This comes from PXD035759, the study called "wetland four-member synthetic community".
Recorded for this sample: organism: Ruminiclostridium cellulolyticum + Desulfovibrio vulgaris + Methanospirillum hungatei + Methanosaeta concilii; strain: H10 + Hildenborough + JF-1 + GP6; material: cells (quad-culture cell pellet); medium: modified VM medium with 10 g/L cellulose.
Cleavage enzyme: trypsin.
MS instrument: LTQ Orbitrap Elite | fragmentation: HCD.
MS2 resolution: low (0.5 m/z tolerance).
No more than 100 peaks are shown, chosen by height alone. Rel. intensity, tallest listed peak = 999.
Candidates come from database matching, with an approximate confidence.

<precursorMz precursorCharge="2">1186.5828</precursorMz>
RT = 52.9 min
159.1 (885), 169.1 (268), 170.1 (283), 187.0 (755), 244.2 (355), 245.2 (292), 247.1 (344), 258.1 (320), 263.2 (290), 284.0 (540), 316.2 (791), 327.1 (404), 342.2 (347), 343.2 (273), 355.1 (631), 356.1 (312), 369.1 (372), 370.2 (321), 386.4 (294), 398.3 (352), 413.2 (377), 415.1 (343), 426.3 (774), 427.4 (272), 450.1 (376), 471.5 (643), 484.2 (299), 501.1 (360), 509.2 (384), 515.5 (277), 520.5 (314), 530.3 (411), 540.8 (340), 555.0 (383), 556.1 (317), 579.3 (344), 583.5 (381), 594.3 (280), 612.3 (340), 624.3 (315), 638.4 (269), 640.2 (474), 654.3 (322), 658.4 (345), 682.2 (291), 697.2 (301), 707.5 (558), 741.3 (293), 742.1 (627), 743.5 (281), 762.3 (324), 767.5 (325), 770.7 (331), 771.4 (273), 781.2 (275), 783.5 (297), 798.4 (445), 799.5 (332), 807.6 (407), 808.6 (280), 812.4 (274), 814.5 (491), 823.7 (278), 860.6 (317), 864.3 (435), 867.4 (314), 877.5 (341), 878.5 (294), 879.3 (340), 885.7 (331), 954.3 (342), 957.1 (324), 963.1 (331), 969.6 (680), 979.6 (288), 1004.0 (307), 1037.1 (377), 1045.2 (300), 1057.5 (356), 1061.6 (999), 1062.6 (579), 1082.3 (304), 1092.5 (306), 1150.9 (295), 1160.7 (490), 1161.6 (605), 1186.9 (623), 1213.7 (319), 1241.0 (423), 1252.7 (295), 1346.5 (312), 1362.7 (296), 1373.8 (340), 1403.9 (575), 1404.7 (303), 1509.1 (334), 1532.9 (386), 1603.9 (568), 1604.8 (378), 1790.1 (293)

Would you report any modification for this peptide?
Yes. Modification entry: oxidation on M21.

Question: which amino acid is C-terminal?
The residue is lysine (K).

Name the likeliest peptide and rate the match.
ADEVPAWAEGWVALAVQEGVM(ox)K
ID confidence: 0.99

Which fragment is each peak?
1061.6 = y10 | 316.2 = b3 | 187.0 = b2 | 969.6 = b9 | 1062.6 = y10 M+1 | 1403.9 = y13 | 1603.9 = y15 | 707.5 = y6 | 1160.7 = y11 | 1532.9 = y14 | 1604.8 = y15 M+1 | 579.3 = y5 | 877.5 = y8 | 1404.7 = y13 M+1 | 484.2 = a5 | 1790.1 = y16 | 979.6 = y18²⁺ | 170.1 = b2-NH3 | 812.4 = a8 | 169.1 = b2-H2O

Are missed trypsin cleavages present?
No missed cleavages.

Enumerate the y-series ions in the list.
y5, y6, y8, y10, y11, y13, y14, y15, y16 and y18.